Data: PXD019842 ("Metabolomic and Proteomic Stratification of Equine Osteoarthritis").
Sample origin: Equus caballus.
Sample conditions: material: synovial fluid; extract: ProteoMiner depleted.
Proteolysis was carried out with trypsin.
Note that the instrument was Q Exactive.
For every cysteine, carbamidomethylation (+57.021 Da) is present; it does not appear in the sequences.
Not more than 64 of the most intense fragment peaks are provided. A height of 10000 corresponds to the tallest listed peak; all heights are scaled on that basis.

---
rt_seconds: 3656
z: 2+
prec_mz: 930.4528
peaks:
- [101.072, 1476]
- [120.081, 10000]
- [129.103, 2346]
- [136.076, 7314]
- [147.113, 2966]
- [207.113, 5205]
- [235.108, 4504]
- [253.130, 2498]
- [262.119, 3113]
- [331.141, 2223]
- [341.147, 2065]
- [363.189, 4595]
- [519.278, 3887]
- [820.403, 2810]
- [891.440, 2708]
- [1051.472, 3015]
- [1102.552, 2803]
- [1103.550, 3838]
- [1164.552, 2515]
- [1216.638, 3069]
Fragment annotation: 147.113 -> y1 +K, 363.189 -> y3 +SE, 519.278 -> y5 +GV, 820.403 -> y8 +SDV, 891.440 -> y9 +A, 1051.472 -> y10 +C, 1164.552 -> y11 +L, 235.108 -> b2 +YA, 129.103 -> y1-H2O, 207.113 -> a2, 262.119 -> internal-FN, 120.081 -> imm F, 136.076 -> imm Y
Peptide call: YAFNSLLCASDVGVSEK [0.99]
Elemental formula: C81H126N20O28S | Theoretical neutral mass: 1858.8771 Da | Precursor mass error: +7.5 ppm | Matched intensity: 75% | Bond coverage: 8 of 16 | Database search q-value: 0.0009 | Protein: Alpha-2-macroglobulin (A2M, F6QAD8) | Location: 909-925 | Organism: Equus caballus | Specificity: one end was not made by the enzyme | Residues the ladder does not order: Y1-A2, F3-L6, S10-V12, G13-V14, S15-E16